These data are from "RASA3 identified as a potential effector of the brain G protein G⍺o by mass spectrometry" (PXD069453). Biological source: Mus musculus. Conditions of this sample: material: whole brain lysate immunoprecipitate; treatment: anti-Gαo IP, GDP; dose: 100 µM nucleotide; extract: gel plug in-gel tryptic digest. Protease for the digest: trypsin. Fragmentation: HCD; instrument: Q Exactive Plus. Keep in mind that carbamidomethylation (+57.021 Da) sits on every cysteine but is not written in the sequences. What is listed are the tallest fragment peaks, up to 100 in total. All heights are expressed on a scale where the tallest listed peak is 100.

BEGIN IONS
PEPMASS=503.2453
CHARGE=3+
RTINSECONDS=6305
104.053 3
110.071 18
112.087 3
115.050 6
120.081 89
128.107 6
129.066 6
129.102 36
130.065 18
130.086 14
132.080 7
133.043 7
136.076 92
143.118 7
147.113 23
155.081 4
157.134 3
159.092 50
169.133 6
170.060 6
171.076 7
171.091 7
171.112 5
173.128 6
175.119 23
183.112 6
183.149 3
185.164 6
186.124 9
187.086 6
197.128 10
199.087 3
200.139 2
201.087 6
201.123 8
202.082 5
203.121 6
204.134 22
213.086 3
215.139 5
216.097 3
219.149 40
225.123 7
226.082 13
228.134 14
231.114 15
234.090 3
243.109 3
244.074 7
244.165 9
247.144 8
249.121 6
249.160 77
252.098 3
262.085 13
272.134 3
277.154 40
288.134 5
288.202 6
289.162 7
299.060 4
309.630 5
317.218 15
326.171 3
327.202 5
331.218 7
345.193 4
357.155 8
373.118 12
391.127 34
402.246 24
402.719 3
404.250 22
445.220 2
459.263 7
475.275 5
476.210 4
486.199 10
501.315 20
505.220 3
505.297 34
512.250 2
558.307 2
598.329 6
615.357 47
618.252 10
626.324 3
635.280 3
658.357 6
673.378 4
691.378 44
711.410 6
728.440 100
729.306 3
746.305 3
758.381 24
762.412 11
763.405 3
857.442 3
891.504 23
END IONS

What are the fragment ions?
147.113  y1
204.134  y2
317.218  y3
404.250  y4
505.297  y5
691.378  y6
762.412  y7
262.085  b2
391.127  b3
618.252  b5
746.305  b6
129.102  y1-H2O
130.086  y1-NH3
186.124  y2-H2O
244.074  b2-H2O
373.118  b3-H2O
486.199  b4-H2O
133.043  a1
234.090  a2
159.092  Imm-W

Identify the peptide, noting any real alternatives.
1. CTELNQAWTSLGK 0.99